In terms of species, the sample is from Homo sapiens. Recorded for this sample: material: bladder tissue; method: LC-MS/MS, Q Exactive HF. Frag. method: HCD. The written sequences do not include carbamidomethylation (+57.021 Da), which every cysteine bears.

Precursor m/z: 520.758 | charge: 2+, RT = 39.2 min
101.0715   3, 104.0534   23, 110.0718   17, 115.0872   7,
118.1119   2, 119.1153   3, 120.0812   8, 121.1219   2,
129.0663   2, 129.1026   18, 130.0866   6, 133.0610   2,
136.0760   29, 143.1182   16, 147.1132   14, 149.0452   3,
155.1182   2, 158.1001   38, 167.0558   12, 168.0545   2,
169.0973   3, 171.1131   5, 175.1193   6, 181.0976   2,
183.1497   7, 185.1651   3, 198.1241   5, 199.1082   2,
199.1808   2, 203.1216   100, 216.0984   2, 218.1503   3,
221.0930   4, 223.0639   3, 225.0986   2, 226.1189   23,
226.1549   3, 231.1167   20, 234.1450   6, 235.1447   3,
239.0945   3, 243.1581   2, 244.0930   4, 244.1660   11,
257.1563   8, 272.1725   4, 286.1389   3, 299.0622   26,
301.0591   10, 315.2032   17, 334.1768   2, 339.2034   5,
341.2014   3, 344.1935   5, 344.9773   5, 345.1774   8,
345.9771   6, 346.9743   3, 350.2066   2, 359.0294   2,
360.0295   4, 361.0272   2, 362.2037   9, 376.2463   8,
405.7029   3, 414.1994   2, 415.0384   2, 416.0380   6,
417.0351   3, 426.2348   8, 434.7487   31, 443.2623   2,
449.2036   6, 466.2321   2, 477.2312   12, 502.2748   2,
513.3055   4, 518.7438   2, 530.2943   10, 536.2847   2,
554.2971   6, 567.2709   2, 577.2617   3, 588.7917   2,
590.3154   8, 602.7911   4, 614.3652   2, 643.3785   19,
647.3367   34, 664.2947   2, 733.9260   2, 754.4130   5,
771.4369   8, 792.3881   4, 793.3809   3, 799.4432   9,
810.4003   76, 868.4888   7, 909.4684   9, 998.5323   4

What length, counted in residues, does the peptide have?
A total of 9 residues.

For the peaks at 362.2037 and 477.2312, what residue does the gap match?
For a gap of 115.0275, the match is aspartate (D), with residue mass 115.0269.

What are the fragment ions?
mz,ion
147.11,y1 +K
234.15,y2 +S
362.20,y3 +Q
477.23,y4 +D
590.32,y5 +L
647.34,y6 +G
810.40,y7 +Y
405.70,y7^2
909.47,y8 +V
231.12,b2 +MV
129.10,y1-18
130.09,y1-17
344.19,y3-18
345.18,y3-17
792.39,y7-18
793.38,y7-17
203.12,a2
143.12,int(GL-28)
171.11,int(GL)
216.10,int(QS)
221.09,int(YG)
244.09,int(DQ)
286.14,int(GLD)
334.18,int(YGL)
414.20,int(GLDQ)
449.20,int(YGLD)
101.07,immonium Q
104.05,immonium M
136.08,immonium Y

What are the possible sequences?
MVYGLDQSK
Confidence in the match: 99%
Also possible: none found

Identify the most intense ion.
m/z 203.1216 is a2: the first 2 residues (MV), charge 1+, minus CO.

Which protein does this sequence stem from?
Heterogeneous nuclear ribonucleoprotein L (HNRNPL, P14866), residues 385 to 393.